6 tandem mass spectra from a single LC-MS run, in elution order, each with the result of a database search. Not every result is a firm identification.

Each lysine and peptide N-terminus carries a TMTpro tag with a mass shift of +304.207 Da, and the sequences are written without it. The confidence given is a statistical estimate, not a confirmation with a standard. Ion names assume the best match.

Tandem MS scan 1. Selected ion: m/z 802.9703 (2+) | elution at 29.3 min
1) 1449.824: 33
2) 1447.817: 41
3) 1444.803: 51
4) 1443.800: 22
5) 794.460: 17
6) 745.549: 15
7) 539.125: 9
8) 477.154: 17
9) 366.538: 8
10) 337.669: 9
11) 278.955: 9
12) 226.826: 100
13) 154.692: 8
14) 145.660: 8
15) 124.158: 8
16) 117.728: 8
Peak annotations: no ion series assigned
Best candidate: unidentified
Observed mass: 1603.926 Da

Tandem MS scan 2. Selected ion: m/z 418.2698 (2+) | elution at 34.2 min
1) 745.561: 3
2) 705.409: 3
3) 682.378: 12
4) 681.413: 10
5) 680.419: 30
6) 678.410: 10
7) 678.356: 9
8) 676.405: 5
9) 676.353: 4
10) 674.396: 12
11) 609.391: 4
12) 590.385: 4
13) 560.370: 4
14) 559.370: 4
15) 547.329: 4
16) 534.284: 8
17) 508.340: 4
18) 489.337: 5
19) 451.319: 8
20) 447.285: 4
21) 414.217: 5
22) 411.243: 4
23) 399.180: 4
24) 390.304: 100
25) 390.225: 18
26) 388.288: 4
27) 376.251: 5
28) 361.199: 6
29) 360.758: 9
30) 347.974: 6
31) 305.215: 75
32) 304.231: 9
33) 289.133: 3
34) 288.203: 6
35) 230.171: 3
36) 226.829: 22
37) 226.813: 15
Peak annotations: no ion series assigned
Best candidate: no reliable match
Observed mass: 834.525 Da

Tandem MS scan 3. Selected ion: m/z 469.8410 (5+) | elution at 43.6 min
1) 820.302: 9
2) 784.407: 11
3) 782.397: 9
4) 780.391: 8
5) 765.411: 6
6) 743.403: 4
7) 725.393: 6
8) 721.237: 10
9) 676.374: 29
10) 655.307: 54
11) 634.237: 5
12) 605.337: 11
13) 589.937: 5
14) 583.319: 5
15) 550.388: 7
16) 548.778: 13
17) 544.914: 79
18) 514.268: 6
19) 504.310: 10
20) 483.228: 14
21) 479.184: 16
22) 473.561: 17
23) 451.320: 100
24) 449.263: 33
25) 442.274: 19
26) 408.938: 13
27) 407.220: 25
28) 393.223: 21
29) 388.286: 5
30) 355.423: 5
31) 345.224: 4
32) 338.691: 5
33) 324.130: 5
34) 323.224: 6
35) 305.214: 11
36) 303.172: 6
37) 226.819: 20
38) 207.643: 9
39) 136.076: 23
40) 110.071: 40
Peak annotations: no ion series assigned
Best candidate: not identified
Observed mass: 2344.169 Da

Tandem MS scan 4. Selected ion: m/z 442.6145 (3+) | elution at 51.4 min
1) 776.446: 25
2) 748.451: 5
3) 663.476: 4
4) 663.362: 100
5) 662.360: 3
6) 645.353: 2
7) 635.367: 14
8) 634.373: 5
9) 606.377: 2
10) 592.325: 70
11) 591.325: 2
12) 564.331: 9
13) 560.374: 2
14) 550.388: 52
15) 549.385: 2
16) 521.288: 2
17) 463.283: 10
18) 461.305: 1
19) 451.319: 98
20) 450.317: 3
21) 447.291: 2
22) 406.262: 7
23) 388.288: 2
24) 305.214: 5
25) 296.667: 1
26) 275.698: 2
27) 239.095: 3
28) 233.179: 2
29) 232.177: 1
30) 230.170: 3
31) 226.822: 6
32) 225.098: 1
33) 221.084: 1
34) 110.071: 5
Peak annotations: y1+ +K (451.319), y2+ +V (550.388), y2++ (275.698), y3+ +L (663.476), b1+ +T (406.262), b2+ +G (463.283), b3+ +E (592.325), b4+ +A (663.362), b5+ +L (776.446), b4-H2O+ (645.353), a3+ (564.331), a4+ (635.367), a5+ (748.451), tag ion (305.214)
Best candidate: TGEALVK
Conf.: good
Mods: only the fixed ones; Monoisotopic mass: 1324.8211 Da; Precursor error: +0.4 ppm; Matched intensity: 89%; Bond coverage: 6 of 6; Protein: DNA-directed RNA polymerase subunit beta (rpoB, Q6MJ09); Residues: 278-284; Observed mass: 1324.822 Da

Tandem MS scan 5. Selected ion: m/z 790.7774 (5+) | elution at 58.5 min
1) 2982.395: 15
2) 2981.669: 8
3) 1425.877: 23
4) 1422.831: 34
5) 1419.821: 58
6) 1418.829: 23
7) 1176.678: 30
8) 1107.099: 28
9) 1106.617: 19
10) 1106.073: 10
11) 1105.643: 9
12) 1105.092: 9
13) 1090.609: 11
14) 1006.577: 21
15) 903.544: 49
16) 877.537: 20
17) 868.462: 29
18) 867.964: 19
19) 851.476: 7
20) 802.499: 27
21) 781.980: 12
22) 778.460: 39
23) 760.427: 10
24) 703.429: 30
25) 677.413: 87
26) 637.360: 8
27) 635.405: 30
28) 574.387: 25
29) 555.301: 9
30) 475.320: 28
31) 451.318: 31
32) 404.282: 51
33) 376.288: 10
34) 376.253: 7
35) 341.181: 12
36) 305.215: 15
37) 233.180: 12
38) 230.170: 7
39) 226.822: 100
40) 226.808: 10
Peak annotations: no ion series assigned
Best candidate: unassigned
Observed mass: 3948.851 Da
Some peaks fit a peptide that may have been co-isolated: VAVEVTPEK [z=2] - y1+ (451.318), b2+ (475.320), b3+ (574.387), y3+ (677.413), b4+ (703.429), y4+ (778.460), b5+ (802.499), y5+ (877.537), b6+ (903.544), y6+ (1006.577), y7+ (1105.643), y8+ (1176.678)

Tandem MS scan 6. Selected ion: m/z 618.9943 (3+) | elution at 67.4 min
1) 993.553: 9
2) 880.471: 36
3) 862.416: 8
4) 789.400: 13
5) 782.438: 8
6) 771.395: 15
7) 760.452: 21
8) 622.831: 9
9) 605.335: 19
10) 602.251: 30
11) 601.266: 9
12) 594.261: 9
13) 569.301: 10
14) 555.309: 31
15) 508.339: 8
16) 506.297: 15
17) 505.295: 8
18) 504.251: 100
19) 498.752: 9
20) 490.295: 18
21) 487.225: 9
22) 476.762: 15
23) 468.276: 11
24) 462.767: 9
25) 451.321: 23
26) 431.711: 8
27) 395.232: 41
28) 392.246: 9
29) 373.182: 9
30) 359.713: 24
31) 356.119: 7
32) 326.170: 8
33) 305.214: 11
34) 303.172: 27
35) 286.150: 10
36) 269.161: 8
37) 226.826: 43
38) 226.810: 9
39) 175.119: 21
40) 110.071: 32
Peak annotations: no ion series assigned
Best candidate: no confident match
Observed mass: 1853.961 Da

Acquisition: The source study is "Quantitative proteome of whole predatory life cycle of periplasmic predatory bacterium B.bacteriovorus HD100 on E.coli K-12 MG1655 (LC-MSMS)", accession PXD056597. The biological material was derived from Bdellovibrio bacteriovorus HD100. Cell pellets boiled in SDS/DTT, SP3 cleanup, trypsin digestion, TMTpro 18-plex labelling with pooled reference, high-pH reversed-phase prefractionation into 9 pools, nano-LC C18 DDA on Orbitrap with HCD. Recorded for this sample: strain: HD100 and K-12 MG1655; material: cell pellet; genotype: wild type; medium: Ca/HEPES buffer. The enzyme used for digestion was trypsin. Mass spectrometer used: Orbitrap Fusion Lumos.